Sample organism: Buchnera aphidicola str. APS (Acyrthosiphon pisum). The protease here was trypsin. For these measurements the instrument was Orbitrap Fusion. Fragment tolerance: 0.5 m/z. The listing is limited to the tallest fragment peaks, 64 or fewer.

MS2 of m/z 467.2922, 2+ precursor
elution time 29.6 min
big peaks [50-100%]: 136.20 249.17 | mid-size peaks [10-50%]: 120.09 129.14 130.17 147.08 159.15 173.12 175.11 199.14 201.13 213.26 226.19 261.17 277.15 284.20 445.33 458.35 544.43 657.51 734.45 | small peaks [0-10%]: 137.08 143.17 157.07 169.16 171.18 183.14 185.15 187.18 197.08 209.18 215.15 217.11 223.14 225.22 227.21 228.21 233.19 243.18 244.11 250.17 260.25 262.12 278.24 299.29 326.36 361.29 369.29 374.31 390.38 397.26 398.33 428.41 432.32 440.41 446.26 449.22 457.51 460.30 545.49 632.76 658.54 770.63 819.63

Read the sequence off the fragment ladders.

The uncharged mass of the precursor at m/z 467.2922 (2+) is 932.570 Da.

y series | from C-terminus | start H2O + H+ (19.018):
y1 147.08: +128.06 = K/Q
y2 261.17: +114.09 = N
y3 374.31: +113.14 = L/I
y4 445.33: +71.02 = A
y5 544.43: +99.10 = V
y6 657.51: +113.08 = L/I
Between the last y ion and the whole peptide (MH+): 276.07 = a gap that fits E + F, or E + M(+15.99), or L/I + Y (order open)

b series (read from the N-terminus; start 1.007, a proton):
b2 277.15: +276.14 = a gap that fits E + F, or E + M(+15.99), or L/I + Y (order open)
b3 390.38: +113.23 = L/I

So far the sequence reads [276.14 Da]LVALN(K/Q), with masses in place of the unread parts. Leu and Ile weigh the same, so both are written L.

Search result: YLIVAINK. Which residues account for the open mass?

276.14 Da is YL, whose residues add up to 276.147.
Its calculated mass is 932.570 Da, and the precursor gives 932.570.

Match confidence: secure
Explained peaks: 129.14: y1-18; 147.08: y1; 243.18: y2-18; 244.11: y2-17; 249.17: a2; 261.17: y2; 277.15: b2; 374.31: y3; 390.38: b3; 445.33: y4; 446.26: y4+i; 458.35: prec-18^2; 544.43: y5; 545.49: y5+i; 657.51: y6; 658.54: y6+i